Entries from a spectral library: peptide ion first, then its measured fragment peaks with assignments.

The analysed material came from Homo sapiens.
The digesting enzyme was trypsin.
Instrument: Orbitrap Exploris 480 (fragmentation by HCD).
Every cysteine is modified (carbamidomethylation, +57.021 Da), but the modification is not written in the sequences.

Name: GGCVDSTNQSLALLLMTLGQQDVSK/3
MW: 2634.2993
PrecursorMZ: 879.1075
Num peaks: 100
120.081 68
129.102 30 y1-H2O
133.043 16 immonium C(cam)
136.076 53
147.113 24 y1
159.092 13
173.129 26
175.119 36
183.149 19
185.165 29
187.144 10
197.129 9
199.108 11
199.181 9
201.124 17
211.144 15
213.160 36
215.139 9
227.102 11
227.176 11
228.577 15
233.093 15
233.165 17
234.145 26 y2
242.150 25
251.150 9
261.160 11
275.081 25 b3
278.114 28
283.141 12
313.187 34
328.168 9
333.213 10 y3
360.229 16
376.188 12
426.270 8
448.239 9 y4
465.733 18
515.267 11
576.299 13 y5
591.821 15
595.760 11
596.258 12
620.294 10
637.364 10
650.363 28
652.303 14
687.333 8 y6-NH3
703.872 10
704.363 19 y6
747.390 12
747.892 12
761.378 100 y7
763.450 30
788.382 11
804.431 10
827.500 27
848.438 10
859.420 12
864.503 11
874.464 35 y8
876.532 40
881.459 13
909.003 12
909.502 41
912.442 10
930.456 41
956.535 12
975.511 49 y9
989.615 53
996.483 9
1029.525 27
1085.575 8
1088.536 10 y10-H2O
1088.684 13
1092.610 21
1106.553 40 y10
1112.566 10
1130.547 9
1173.483 11 b12-NH3
1182.636 88
1190.507 28 b12
1194.587 8
1203.723 19
1219.633 26 y11
1221.647 41
1286.567 11 b13-NH3
1295.719 9
1303.593 23 b13
1318.737 29
1334.733 55
1406.746 27
1407.741 27
1416.681 14 b14
1447.819 17
1481.798 25
1493.777 11
1494.776 19
1518.853 32
1607.853 9
Probability: 99%

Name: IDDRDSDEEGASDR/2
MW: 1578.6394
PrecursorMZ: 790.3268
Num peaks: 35
158.093 2 y1-NH3
175.120 17 y1
193.899 2
228.580 9
332.481 2
357.578 2
360.153 2 y3-NH3
370.136 2
393.395 2
505.236 7 y5
589.220 4
615.274 6 b5
618.760 20 y11^2+
634.280 5 y6
653.768 3
667.267 2 y12-H2O^2+
667.761 5 y12-NH3^2+
676.273 100 y12^2+
733.790 3 y13^2+
741.854 2
763.323 14 y7
781.322 7 precursor-H2O^2+
817.332 14 b7
878.349 3 y8
946.370 3 b8
964.327 2
965.376 9 y9
1075.416 6 b9
1080.412 6 y10
1132.448 3 b10
1177.426 5
1203.475 4 b11
1334.517 3 y12-NH3
1405.543 15 b13
1450.551 2
Probability: 99%

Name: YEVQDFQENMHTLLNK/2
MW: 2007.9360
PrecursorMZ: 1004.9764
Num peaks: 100
120.081 17 immonium F
129.102 19 y1-H2O
130.086 7 y1-NH3
136.076 27 immonium Y
147.113 14 y1
175.119 16
197.129 8
199.181 10
201.123 6
211.108 6
215.139 17
225.124 9
227.176 11
228.135 20
228.577 14
228.594 7
240.098 7
241.082 13
243.134 16
244.093 13
244.129 6 y2-NH3
258.109 11
259.092 12
261.156 38 y2
265.118 38 a2
286.140 18
293.113 100 b2
343.161 20 VQD internal
354.166 10
356.218 9
357.214 9 y3-NH3
369.140 13
372.175 8
374.213 6
374.240 21 y3
392.183 14 b3
435.202 7
445.251 8
446.236 47
483.209 7
487.323 8 y4
583.294 21
588.373 17 y5
611.267 7
629.278 8
635.264 6 b5
670.425 13
696.378 9
725.430 16 y6
758.334 13
773.345 10
776.348 8
793.393 16
800.877 8 y13-NH3^2+
801.377 9 y13-NH3^2+ isotope
809.386 6 y13^2+
829.373 11
839.408 6
847.385 10
850.417 64 y14-NH3^2+
856.470 7 y7
859.425 11
889.438 8
921.454 81
963.538 61
970.521 16 y8
971.508 7
988.402 19
996.467 9 precursor-NH3^2+
1032.483 7
1050.496 86
1099.558 19 y9
1123.571 41
1163.580 74
1197.683 7
1210.592 12 y10-NH3
1227.623 17 y10
1229.571 8
1234.618 73
1236.652 32
1336.586 10
1357.651 7 y11-NH3
1365.698 25
1374.684 19 y11
1381.685 54
1436.729 34
1449.676 8
1471.687 6
1472.685 10 y12-NH3
1489.713 29 y12
1509.741 15
1563.769 12
1567.759 8
1600.749 13 y13-NH3
1617.769 18 y13
1619.740 6
1624.790 22
1638.781 11
1717.833 7
1749.803 7
Probability: 99%